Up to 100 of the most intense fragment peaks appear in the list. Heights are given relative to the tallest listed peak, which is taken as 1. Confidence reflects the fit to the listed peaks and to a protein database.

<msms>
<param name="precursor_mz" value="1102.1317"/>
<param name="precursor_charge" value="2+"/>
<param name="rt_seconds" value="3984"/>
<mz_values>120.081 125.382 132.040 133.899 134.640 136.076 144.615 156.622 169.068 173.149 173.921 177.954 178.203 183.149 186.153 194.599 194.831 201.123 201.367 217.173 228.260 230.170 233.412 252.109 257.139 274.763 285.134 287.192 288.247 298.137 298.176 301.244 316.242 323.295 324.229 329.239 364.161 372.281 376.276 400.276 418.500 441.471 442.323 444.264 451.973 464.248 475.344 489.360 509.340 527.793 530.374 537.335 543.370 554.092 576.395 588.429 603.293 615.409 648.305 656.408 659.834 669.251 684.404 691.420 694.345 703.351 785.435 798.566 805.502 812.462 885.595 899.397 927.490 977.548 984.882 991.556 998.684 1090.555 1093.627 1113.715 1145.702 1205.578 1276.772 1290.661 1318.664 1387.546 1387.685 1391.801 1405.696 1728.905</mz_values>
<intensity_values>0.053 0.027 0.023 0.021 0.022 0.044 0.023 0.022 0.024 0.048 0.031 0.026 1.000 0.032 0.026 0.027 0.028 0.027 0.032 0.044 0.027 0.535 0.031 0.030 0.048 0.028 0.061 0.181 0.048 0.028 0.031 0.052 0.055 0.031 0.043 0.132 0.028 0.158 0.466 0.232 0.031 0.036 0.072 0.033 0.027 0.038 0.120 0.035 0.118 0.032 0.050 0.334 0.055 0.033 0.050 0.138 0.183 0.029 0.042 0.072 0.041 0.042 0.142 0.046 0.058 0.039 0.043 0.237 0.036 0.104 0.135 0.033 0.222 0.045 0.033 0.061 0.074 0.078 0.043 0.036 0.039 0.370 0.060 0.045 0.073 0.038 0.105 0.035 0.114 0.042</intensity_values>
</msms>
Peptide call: [TMT6plex]-GIHFQDYDISPLLVK[TMT6plex] [almost certain]
PTMs: a TMT 6/10/11-plex tag on the N-terminus and a TMT 6/10/11-plex tag on K15; Elemental formula: C98[13C]8H165N21[15N]2O27; Precursor error: +1.5 ppm; Matched intensity: 63%; Backbone bonds with an ion: 13 of 14; Protein's organism: Mus musculus
Peak labels: y1 at 376.276; y2 at 475.344; y3 at 588.429; y5 at 798.566; y6 at 885.595; y7 at 998.684; y8 at 1113.715; y9 at 1276.772; y10 at 1391.801; b1 at 287.192; b2 at 400.276; b3 at 537.335; b4 at 684.404; b5 at 812.462; b6 at 927.490; b7 at 1090.555; b8 at 1205.578; b8^2 at 603.293; b9 at 1318.664; b9^2 at 659.834; b10 at 1405.696; b10^2 at 703.351; b13 at 1728.905; b10-18 at 1387.685; b10-18^2 at 694.345; a2 at 372.281; a3 at 509.340; a4 at 656.408; a9 at 1290.661; parent-17^2 at 1093.627; int. IS at 201.123; int. HF-28 at 257.139; int. HF at 285.134; int. ISP at 298.176; int. PLL at 324.229; imm F at 120.081; imm Y at 136.076; whole tag at 230.170

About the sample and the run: The sample analysed here came from Mus musculus. Conditions of this sample: run type: fraction series; material: liver; genotype: Hlcs floxed; time: 24 h fasted; tmt mix: eGFP-injected control and iCre-injected Hlcs liver knockout; fraction: 11. The protease here was trypsin. The peptide ions were fragmented by HCD; the mass spectrometer was Orbitrap Fusion Lumos.